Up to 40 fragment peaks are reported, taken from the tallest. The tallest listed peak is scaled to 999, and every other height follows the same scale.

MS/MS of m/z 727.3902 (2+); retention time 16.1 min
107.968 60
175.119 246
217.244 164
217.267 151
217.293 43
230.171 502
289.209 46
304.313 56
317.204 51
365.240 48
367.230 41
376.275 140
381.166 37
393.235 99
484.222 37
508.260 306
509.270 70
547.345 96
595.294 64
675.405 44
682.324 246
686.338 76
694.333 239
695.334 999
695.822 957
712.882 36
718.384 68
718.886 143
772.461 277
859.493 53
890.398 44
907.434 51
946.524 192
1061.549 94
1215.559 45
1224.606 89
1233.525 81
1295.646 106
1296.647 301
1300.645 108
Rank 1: (tmt)-YDSSPQGNK(tmt)
Conf.: firm, 99%
Alternative assignments: -
Modified residues: a TMT 6/10/11-plex tag on the N-terminus and a TMT 6/10/11-plex tag on K9
Elemental formula: C57[13C]8H102N14[15N]2O21
Error: +3.0 ppm
Explained intensity: 38%
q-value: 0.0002
Protein: von Willebrand factor A domain-containing protein 5A (Vwa5al1, D4A1U8)
Order not shown by the fragments: G7-N8
Assigned peaks:
230.17	whole tag
365.24	a1
376.28	y1
393.24	b1
508.26	b2
547.35	y3
595.29	b3
675.41	y4
682.32	b4
718.38	precursor-H2O++
718.89	precursor-NH3++
772.46	y5
859.49	y6
890.40	b6-NH3
907.43	b6
946.52	y7
1061.55	y8

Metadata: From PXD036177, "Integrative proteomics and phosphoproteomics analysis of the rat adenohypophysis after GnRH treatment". This sample is of Rattus norvegicus origin. Proteins were digested with trypsin. Acquired on Q Exactive HF with HCD.